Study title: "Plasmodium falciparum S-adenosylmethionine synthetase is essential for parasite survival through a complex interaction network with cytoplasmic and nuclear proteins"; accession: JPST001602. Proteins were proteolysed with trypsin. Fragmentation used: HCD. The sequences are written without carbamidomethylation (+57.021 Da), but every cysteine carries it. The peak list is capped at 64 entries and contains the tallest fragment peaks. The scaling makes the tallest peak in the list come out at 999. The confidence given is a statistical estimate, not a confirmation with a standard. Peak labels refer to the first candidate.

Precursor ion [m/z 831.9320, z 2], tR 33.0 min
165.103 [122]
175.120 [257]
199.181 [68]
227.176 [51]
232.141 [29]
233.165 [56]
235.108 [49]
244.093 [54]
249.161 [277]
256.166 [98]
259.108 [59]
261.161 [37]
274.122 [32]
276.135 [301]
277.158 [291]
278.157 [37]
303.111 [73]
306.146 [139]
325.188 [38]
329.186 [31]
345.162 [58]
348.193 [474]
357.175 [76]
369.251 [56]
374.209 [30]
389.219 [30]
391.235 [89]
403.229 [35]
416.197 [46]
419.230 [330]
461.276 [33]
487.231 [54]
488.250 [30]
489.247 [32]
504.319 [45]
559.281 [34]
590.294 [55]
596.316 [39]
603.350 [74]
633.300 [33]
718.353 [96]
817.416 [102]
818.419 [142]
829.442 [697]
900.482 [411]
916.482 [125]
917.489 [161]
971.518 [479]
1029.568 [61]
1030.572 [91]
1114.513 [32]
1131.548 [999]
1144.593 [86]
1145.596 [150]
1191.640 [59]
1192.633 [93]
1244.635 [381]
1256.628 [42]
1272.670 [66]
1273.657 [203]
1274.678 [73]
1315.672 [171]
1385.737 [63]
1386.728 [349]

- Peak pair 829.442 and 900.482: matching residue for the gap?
  For a gap of 71.040, the match is alanine (A), with residue mass 71.037.

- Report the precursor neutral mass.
  That works out to 1661.849 Da: (m/z − 1.00728) × 2.

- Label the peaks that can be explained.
  - 175.120: y1
- 403.229: y3
- 603.350: y5
- 829.442: y7
- 900.482: y8
- 971.518: y9
- 1131.548: y10
- 1244.635: y11
- 1315.672: y12
- 277.158: b2
- 348.193: b3
- 419.230: b4
- 1114.513: y10-17
- 249.161: a2
- 391.235: a4
- 235.108: int YA
- 256.166: int AAI
- 274.122: int IC
- 303.111: int CAA
- 306.146: int YAA
- 345.162: int AIC
- 416.197: int AAIC

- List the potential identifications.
  LYAAICAAPETVLDR [99%]

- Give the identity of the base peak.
  At m/z 1131.548 the ion is y10, which denotes the last 10 residues (CAAPETVLDR), charge 1+.

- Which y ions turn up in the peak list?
  y1, y3, y5, y7, y8, y9, y10, y11 and y12.

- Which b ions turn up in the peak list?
  b2, b3 and b4.

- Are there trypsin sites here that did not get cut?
  None.